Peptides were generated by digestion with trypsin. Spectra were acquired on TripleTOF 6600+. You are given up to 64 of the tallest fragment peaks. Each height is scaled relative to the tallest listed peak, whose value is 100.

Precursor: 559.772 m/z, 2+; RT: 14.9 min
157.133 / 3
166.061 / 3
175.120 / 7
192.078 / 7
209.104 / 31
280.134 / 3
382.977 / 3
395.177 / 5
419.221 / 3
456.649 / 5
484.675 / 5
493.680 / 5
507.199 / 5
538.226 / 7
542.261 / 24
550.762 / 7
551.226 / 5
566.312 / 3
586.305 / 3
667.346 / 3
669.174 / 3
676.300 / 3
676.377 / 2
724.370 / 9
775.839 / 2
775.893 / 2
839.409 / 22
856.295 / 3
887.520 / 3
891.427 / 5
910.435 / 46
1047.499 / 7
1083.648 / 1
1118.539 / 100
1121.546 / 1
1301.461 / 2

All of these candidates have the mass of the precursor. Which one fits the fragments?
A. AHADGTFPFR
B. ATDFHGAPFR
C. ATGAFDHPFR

Result: A, AHADGTFPFR. b and y ion matches: 8 for A, 2 for B and 2 for C.

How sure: 99%
Assignments:
| m/z | ion |
|---|---|
| 1118.539 | precursor |
| 910.435 | y8 |
| 209.104 | b2 |
| 839.409 | y7 |
| 724.370 | y6 |
| 175.120 | y1 |
| 550.762 | precursor-H2O²⁺ |
| 1047.499 | y9 |
| 566.312 | y4 |
| 667.346 | y5 |